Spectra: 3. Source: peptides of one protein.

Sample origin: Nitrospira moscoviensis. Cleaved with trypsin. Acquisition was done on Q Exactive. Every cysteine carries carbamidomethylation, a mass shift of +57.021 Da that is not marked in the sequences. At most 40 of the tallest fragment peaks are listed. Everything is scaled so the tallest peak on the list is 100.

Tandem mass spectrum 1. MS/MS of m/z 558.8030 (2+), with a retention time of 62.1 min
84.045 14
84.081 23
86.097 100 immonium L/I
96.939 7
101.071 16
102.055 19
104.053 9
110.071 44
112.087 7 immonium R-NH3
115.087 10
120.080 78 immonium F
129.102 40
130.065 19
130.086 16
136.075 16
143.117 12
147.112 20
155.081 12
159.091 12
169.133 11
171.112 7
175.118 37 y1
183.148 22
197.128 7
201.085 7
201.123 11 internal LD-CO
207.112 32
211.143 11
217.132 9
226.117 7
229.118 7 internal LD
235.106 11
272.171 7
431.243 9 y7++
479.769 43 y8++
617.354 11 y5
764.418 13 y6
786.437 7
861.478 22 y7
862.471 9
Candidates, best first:
  GTPPFTLLDR (very strong)

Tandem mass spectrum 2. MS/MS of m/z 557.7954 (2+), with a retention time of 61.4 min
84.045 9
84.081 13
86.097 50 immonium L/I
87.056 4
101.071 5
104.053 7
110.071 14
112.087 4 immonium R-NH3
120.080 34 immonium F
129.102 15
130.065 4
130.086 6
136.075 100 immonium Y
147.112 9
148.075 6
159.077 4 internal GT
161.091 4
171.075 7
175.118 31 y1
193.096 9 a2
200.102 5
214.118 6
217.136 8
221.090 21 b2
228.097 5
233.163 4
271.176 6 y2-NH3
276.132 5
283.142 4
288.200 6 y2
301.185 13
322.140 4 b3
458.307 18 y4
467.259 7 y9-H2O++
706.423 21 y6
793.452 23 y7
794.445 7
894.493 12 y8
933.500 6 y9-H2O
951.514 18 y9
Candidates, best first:
  YGTSFTGLLR (very strong)

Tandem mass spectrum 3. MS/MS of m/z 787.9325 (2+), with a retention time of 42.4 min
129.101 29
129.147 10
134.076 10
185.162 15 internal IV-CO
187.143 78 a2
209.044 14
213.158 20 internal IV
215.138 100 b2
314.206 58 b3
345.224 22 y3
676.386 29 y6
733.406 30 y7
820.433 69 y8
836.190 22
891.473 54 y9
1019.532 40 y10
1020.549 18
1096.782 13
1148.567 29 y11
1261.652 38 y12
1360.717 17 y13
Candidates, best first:
  TIVLEQASGPPHGLR (very strong)

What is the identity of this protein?
Putative 2-octaprenyl-3-methyl-6-methoxy-1, 4-benzoquinol hydroxylase (NITMOv2_2393, A0A0K2GCY0).

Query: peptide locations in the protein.
TIVLEQASGPPHGLR (30-44), YGTSFTGLLR (127-136), GTPPFTLLDR (393-402).

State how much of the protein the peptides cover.
35 of 423 residues, which is 8%.